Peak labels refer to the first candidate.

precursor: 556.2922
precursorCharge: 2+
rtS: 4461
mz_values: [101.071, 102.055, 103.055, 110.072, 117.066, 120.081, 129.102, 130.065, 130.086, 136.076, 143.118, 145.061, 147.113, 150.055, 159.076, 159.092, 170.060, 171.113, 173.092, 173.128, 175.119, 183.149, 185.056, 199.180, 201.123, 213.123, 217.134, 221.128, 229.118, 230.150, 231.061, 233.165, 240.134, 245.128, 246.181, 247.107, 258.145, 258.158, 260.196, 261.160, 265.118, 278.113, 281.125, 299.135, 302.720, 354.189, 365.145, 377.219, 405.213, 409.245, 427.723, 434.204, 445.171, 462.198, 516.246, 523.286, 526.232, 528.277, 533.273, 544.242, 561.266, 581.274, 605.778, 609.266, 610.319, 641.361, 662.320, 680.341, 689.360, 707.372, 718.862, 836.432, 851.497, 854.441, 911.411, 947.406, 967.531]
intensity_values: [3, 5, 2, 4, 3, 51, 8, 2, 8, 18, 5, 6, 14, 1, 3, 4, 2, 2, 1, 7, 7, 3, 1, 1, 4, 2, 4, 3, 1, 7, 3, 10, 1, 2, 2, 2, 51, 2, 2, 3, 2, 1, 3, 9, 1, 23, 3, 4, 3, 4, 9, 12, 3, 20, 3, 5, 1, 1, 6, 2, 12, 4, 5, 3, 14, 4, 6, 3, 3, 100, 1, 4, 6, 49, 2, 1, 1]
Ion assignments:
* 117.066 = a2
* 120.081 = imm F
* 129.102 = y1-18
* 130.086 = y1-17
* 136.076 = imm Y
* 143.118 = GI-28 internal
* 145.061 = b2
* 147.113 = y1
* 171.113 = GI internal
* 217.134 = FP-28 internal
* 230.150 = a3
* 233.165 = IF-28 internal
* 240.134 = b3-18
* 245.128 = FP internal
* 246.181 = y2
* 258.145 = b3
* 261.160 = IF internal
* 278.113 = NY internal
* 281.125 = PSN-18 internal
* 299.135 = PSN internal
* 354.189 = y6^2
* 365.145 = SNY internal
* 377.219 = a4
* 405.213 = b4
* 409.245 = y3
* 427.723 = y7^2
* 462.198 = PSNY internal
* 523.286 = y4
* 561.266 = PSNYV internal
* 610.319 = y5
* 689.360 = y6-18
* 707.372 = y6
* 836.432 = y7-18
* 854.441 = y7
* 967.531 = y8
Peptide: SGIFPSNYVK 99%
Monoisotopic mass: 1110.5710 Da
Cleavages seen: 8 of 9
Protein: Intersectin-2 (ITSN2, Q9NZM3)
Residues: 1026-1035
Order not shown by the fragments: S1-G2

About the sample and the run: The biological material was derived from Homo sapiens. Recorded for this sample: material: saliva; clinical group: healthy; fraction: 5. Protein cleavage by trypsin. Tandem mass spectra were obtained by HCD.